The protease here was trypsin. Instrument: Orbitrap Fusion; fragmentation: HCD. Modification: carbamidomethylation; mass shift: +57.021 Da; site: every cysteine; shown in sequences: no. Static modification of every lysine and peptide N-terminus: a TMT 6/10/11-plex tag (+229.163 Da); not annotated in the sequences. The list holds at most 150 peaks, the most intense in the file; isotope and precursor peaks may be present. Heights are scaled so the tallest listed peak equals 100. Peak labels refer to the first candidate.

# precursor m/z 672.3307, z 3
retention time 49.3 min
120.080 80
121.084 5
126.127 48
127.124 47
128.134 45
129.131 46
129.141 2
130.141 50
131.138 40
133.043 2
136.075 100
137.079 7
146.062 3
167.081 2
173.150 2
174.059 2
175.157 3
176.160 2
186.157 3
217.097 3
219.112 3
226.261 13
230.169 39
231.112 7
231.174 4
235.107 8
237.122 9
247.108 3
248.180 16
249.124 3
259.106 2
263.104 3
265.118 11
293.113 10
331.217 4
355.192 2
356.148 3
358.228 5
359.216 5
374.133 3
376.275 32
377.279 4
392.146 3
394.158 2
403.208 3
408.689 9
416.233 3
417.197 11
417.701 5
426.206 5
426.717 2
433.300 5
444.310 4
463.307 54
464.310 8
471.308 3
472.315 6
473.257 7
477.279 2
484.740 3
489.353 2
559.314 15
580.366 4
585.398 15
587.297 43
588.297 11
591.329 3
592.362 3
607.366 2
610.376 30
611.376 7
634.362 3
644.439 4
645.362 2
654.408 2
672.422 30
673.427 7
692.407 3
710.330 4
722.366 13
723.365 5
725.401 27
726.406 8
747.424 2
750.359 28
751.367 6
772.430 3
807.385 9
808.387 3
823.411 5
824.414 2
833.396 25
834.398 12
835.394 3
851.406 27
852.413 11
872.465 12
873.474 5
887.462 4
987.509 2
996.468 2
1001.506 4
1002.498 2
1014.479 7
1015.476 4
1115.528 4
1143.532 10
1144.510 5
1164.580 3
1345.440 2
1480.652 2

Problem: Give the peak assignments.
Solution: 376.275 [y1 +K], 463.307 [y2 +S], 610.376 [y3 +F], 725.401 [y4 +D], 872.465 [y5 +F], 1001.506 [y6 +E], 1164.580 [y7 +Y], 359.216 [b1 +E], 473.257 [b2 +N], 587.297 [b3 +N], 750.359 [b4 +Y], 851.406 [b5 +T], 1014.479 [b6 +Y], 1143.532 [b7 +E], 592.362 [y3-H2O], 833.396 [b5-H2O], 996.468 [b6-H2O], 331.217 [a1], 559.314 [a3], 722.366 [a4], 823.411 [a5], 217.097 [FS-H2O internal], 235.107 [FS internal], 237.122 [YT-CO internal], 247.108 [YT-H2O internal], 263.104 [FD internal], 265.118 [YT internal], 293.113 [YE internal], 374.133 [EFD-H2O internal], 392.146 [EFD internal], 394.158 [TYE internal], 120.080 [imm(F)], 136.075 [imm(Y)], 230.169 [tag ion], 126.127 [reporter], 127.124 [reporter], 128.134 [reporter], 129.131 [reporter], 129.141 [reporter], 130.141 [reporter], 131.138 [reporter], 121.084 [imm(F) iso1], 137.079 [imm(Y) iso1], 231.174 [tag ion iso1], 377.279 [y1 iso1], 464.310 [y2 iso1], 588.297 [b3 iso1], 611.376 [y3 iso1], 723.365 [a4 iso1], 726.406 [y4 iso1], 751.367 [b4 iso1], 824.414 [a5 iso1], 834.398 [b5-H2O iso1], 835.394 [b5-H2O iso2], 852.413 [b5 iso1], 873.474 [y5 iso1], 1015.476 [b6 iso1]

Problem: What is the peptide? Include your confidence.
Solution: ENNYTYEFDFSK (99%)

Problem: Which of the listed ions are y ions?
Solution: y1, y2, y3, y4, y5, y6 and y7.